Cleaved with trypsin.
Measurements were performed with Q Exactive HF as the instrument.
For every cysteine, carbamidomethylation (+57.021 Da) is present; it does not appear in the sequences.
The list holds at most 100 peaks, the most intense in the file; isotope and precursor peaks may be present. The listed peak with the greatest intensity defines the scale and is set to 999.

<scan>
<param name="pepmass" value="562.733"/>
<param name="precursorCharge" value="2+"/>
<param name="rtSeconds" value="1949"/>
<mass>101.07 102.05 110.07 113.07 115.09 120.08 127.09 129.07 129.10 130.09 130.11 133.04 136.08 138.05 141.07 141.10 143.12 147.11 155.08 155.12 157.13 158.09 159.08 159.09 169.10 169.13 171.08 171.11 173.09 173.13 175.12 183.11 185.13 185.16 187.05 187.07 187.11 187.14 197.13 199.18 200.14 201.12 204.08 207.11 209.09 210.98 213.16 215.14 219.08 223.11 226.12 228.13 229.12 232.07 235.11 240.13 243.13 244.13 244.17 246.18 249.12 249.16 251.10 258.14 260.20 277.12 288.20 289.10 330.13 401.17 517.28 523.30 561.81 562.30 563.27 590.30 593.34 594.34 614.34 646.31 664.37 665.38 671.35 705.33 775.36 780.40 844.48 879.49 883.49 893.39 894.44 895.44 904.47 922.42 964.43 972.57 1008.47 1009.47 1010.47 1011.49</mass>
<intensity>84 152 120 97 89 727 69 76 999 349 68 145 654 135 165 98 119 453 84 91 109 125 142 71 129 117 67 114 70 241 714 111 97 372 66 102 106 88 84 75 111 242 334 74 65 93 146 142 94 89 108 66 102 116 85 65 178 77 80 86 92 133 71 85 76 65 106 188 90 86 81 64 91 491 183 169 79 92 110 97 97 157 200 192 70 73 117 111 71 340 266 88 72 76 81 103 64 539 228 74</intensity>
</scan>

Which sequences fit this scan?
CAGMDWTGAR (0.99)

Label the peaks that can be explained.
175.12 is y1 +R, 590.30 is y5, 705.33 is y6 +D, 893.39 is y8 +GM, 964.43 is y9 +A, 232.07 is b2 +CA, 289.10 is b3 +G, 158.09 is y1-NH3, 133.04 is a1, 204.08 is a2, 159.09 is Imm-W

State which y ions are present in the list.
y1, y5, y6, y8 and y9.

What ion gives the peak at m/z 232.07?
At m/z 232.07: b2, corresponding to the first 2 residues (CA), charge 1+.

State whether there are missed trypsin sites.
It has none.

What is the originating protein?
Resistin (RETN, Q9HD89), residues 93 to 102.